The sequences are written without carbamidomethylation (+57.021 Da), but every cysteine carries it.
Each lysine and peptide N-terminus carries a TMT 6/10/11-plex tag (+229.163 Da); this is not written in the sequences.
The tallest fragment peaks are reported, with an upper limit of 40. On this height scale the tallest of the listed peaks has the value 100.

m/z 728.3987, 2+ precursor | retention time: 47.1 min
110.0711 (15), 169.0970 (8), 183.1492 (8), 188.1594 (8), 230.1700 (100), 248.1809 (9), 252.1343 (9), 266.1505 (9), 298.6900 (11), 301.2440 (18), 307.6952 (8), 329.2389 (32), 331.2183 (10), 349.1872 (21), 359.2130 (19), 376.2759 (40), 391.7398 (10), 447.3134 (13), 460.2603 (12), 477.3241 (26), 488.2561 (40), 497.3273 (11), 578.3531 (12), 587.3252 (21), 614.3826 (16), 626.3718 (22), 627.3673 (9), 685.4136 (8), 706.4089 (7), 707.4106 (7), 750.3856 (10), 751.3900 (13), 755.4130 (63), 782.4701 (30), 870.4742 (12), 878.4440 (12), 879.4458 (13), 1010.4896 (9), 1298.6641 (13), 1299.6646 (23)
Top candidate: EEVYQMAK
Probability: 99%
Next best: nothing close
Modifications: only the fixed ones
Elemental formula: C59[13C]8H108N12[15N]2O19S
Cleavages seen: 7 of 7
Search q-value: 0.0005
Protein: Short-chain dehydrogenase/reductase 3 (Dhrs3, O88876)
Species: Mus musculus
Stretches of unproven order: none
Assignments:
110.0711 15 unassigned
169.0970 8 unassigned
183.1492 8 unassigned
188.1594 8 unassigned
230.1700 100 whole tag
248.1809 9 unassigned
252.1343 9 unassigned
266.1505 9 unassigned
298.6900 11 unassigned
301.2440 18 unassigned
307.6952 8 unassigned
329.2389 32 unassigned
331.2183 10 a1+
349.1872 21 unassigned
359.2130 19 b1+
376.2759 40 y1+
391.7398 10 unassigned
447.3134 13 y2+
460.2603 12 a2+
477.3241 26 unassigned
488.2561 40 b2+
497.3273 11 unassigned
578.3531 12 y3+
587.3252 21 b3+
614.3826 16 unassigned
626.3718 22 unassigned
627.3673 9 unassigned
685.4136 8 unassigned
706.4089 7 y4+
707.4106 7 unassigned
750.3856 10 b4+
751.3900 13 unassigned
755.4130 63 unassigned
782.4701 30 unassigned
870.4742 12 unassigned
878.4440 12 b5+
879.4458 13 b5+ M+1
1010.4896 9 unassigned
1298.6641 13 unassigned
1299.6646 23 unassigned

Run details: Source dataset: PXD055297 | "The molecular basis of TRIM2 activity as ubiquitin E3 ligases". Species in the dataset: Homo sapiens and Mus musculus. Recorded for this sample: method: TMT isobaric labelling, high pH reversed-phase fractionation, nanoLC-MS/MS DDA; fraction: fraction 10. Proteins were proteolysed with trypsin. These are HCD spectra.